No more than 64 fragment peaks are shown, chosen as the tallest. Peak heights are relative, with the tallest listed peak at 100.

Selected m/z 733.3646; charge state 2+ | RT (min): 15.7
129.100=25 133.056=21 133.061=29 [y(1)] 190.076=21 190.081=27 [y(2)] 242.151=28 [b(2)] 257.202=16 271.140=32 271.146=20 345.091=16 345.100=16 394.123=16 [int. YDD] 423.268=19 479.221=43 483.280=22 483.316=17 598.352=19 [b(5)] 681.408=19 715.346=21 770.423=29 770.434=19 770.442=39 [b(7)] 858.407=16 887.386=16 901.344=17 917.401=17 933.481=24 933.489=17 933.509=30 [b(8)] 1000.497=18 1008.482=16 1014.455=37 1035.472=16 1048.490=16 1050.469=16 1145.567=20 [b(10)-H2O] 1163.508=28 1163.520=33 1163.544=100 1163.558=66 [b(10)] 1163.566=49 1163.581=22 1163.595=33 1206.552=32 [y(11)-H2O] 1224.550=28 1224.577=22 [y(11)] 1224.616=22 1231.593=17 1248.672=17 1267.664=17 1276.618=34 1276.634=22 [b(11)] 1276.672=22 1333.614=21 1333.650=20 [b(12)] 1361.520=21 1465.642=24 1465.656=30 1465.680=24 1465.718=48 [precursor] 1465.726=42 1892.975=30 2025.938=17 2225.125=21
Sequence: LQKLDTAYDDLGN (99%)
Chemical formula: C63H100N16O24
Matched intensity: 25%
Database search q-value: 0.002
Protein: Dipeptidyl peptidase 1 (CTSC, P53634)
Position in protein: 68-80
Species: Homo sapiens
Precursor neutral mass: 1464.715 Da

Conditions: Species: Homo sapiens. HLA-DQ affinity purification with SPVL3 antibody from cell pellets, acid elution, offline C18 RP-HPLC fractionation at pH 2 (2-min fractions), with iRT peptides added; nanoLC C18 gradient, TripleTOF 5600, positive mode IDA with CID. Experimental condition: run type: fraction series; strain: IHW09084; material: HLA-homozygous B lymphoblastoid cells; medium: RPMI with 15% fetal bovine serum and sodium pyruvate; extract: HLA-DQ-bound peptides (SPVL3 antibody affinity eluate); fraction: RP-HPLC fraction 19. The peptides were analyzed without enzymatic digestion. Recorded on TripleTOF 5600.